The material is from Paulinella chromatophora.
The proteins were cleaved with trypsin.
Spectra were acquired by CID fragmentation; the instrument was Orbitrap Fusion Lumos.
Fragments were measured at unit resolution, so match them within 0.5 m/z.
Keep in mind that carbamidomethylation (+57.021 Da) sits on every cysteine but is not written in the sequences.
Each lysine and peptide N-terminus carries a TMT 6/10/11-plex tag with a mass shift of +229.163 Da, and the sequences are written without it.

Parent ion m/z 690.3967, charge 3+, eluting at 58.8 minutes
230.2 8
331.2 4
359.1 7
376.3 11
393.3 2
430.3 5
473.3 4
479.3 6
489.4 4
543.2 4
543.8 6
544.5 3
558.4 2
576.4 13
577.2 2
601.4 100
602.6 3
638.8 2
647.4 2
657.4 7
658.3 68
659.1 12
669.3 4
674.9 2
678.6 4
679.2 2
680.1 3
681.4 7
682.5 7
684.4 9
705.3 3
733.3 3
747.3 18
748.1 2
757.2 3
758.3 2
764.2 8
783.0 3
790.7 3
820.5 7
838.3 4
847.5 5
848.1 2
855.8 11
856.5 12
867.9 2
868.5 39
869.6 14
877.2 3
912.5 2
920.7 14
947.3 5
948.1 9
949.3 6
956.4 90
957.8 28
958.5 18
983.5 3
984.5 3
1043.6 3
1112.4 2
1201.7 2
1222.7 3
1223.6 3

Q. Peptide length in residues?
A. Number of residues: 12.

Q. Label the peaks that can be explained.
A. {"y1": 376.3, "y2": 489.4, "y3": 576.4, "y4": 705.3, "y5": 868.5, "y6": 983.5, "y10++": 820.5, "y11++": 855.8, "b2": 430.3, "b5": 957.8, "b5++": 479.3, "b6++": 543.8, "b7": 1201.7, "b7++": 601.4, "b9++": 747.3, "y3-H2O": 558.4, "a1": 331.2, "parent-H2O+++": 684.4, "y3 M+1": 577.2, "y5 M+1": 869.6, "y6 M+1": 984.5}

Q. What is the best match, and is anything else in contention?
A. EALGKEDYESIK
Reliability: 0.99

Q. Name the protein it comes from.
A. Chaperone protein DnaK (dnaK, B1X4G7), residues 568 to 579.